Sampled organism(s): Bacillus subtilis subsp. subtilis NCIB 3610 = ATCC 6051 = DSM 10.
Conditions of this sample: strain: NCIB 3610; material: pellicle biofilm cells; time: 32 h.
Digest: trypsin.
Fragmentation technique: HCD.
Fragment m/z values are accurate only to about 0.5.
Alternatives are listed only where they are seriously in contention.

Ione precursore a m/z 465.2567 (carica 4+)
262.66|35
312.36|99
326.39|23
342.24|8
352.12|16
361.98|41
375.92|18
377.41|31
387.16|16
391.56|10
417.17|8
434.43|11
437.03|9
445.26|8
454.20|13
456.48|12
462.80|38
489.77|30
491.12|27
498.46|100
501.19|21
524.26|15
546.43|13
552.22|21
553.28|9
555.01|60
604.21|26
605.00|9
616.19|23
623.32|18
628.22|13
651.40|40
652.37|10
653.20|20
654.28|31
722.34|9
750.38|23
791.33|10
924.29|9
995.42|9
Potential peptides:
* GKRPIVVIAGNHDNPDR, probability 0.99
Mods: none; Chemical formula: C79H132N28O24; Protein: Nuclease SbcCD subunit D (sbcD, P23479); Protein's organism: Bacillus subtilis; Precursor neutral mass: 1856.998 Da; Order taken from the database: G1-R3, P4-I5, G10-N11, P15-R17
Peak annotations: 498.46: y9++ | 312.36: b9+++ | 555.01: y10++ | 651.40: b6 | 462.80: y8++ | 654.28: y12++ | 377.41: y6++ | 604.21: y11++ | 326.39: b6++ | 616.19: y5 | 552.22: b5 | 501.19: y4 | 375.92: b7++ | 387.16: y3 | 652.37: b6 M+1 | 924.29: y8 | 995.42: y9 | 342.24: b3